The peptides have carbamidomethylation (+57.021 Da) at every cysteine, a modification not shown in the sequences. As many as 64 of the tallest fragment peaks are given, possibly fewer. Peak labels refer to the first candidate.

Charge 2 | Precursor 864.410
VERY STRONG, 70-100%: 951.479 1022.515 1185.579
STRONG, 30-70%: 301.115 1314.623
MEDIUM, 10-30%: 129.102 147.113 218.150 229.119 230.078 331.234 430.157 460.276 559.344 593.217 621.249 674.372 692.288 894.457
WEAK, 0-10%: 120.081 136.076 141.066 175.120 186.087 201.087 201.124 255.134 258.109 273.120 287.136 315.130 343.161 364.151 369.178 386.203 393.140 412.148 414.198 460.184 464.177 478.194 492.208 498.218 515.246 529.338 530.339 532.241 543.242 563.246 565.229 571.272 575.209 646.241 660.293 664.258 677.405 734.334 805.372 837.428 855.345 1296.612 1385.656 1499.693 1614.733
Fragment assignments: 147.113 [y(1)], 218.150 [y(2)], 331.234 [y(3)], 460.276 [y(4)], 559.344 [y(5)], 674.372 [y(6)], 837.428 [y(7)], 894.457 [y(8)], 951.479 [y(9)], 1022.515 [y(10)], 1185.579 [y(11)], 1314.623 [y(12)], 1385.656 [y(13)], 1499.693 [y(15)], 1614.733 [y(16)], 229.119 [b(2)], 343.161 [b(4)], 414.198 [b(5)], 543.242 [b(6)], 129.102 [y(1)-H2O], 1296.612 [y(12)-H2O], 201.124 [a(2)], 386.203 [a(5)], 515.246 [a(6)], 186.087 [internal-GGA], 201.087 [internal-AE], 230.078 [internal-DGG], 258.109 [internal-GAE], 301.115 [internal-DGGA], 315.130 [internal-GGAE], 364.151 [internal-AEY], 393.140 [internal-GGYD], 136.076 [imm. Y]
Assignment: IDGGAEYAGGYDVEIAK 99%
Molecular formula: C76H114N18O28
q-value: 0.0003
Measured neutral mass: 1726.805 Da

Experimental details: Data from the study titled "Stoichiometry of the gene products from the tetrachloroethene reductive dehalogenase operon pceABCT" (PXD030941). Enzymatic digestion was performed using trypsin. Instrument of acquisition: Orbitrap Exploris 480.